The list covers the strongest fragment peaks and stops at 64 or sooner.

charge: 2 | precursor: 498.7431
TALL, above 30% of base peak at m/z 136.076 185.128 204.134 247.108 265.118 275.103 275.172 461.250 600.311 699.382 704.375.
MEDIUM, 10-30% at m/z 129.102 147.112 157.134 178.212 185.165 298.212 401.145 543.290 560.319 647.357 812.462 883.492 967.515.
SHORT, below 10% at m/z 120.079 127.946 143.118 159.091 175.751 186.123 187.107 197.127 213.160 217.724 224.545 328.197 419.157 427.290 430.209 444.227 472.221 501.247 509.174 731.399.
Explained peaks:
| m/z | ion |
|---|---|
| 704.375 | y7 |
| 461.250 | y4 |
| 265.118 | a2 |
| 275.172 | y3 |
| 204.134 | y2 |
| 136.076 | Imm-Y |
| 275.103 | b2-H2O |
| 560.319 | y5 |
| 543.290 | y5-NH3 |
| 647.357 | y6 |
| 129.102 | y1-H2O |
| 147.112 | y1 |
| 419.157 | b4-H2O |
| 159.091 | Imm-W |
| 444.227 | y4-NH3 |
| 430.209 | internal-GSVW |
| 187.107 | y2-NH3 |
| 186.123 | y2-H2O |
Call: EYGSVWAGK
Estimated confidence: confident, 99%
Precursor mass error: +0.4 ppm | Explained intensity: 52% | Backbone bonds with an ion: 7 of 8 | Protein's organism: Trichoplusia ni | Observed mass: 995.472 Da

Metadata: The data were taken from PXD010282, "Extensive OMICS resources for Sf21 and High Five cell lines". The study's record names Spodoptera frugiperda and Trichoplusia ni. Recorded for this sample: strain: High Five; material: cells; extract: tryptic peptides, high pH reversed-phase prefractionated; method: MaxQuant Andromeda peak list, HCD FTMS. The sample was digested using trypsin. Fragment m/z values are singly charged equivalents where a charge could be assigned, and as recorded otherwise.